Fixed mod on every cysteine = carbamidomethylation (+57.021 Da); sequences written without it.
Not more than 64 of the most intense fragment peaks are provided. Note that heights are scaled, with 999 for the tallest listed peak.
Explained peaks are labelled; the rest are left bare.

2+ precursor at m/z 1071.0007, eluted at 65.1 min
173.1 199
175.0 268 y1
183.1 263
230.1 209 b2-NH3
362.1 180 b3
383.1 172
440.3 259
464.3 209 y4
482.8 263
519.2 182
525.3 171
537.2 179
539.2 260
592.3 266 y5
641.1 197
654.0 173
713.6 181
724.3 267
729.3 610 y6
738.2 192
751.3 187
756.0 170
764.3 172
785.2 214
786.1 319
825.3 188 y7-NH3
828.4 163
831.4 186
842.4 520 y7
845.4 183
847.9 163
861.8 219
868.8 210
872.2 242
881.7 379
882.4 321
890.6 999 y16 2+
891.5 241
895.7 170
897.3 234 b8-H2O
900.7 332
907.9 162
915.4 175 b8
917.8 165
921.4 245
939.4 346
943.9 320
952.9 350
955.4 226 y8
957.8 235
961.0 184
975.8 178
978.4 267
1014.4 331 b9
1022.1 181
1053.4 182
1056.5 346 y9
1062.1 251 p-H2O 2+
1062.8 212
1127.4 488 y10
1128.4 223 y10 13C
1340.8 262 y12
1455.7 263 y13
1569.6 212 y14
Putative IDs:
1. N[Deamidated]MDPLNDNVATLLHQSSDR (confidence 0.98)
Formula: C87H141N27O34S
Theoretical neutral mass: 2139.9855 Da
Share of listed intensity explained: 40%
Bond coverage: 13 of 18
Neutral mass: 2139.987 Da
Residues whose order the peaks leave open: N1-D3, P4-L5, S16-D18

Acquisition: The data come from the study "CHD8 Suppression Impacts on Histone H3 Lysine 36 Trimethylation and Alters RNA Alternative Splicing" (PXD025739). The sample was obtained from Homo sapiens. Sample details: strain: iPSC-derived neural progenitor line GM8330-8; material: nuclear fraction; treatment: CHD8 immunoprecipitation (antibody NB100-60417, N-terminal); extract: co-immunoprecipitate, in-gel trypsin digest. The digestion used trypsin. Fragment spectra were generated by HCD and measured on Orbitrap Fusion. Fragment tolerance: 0.5 m/z.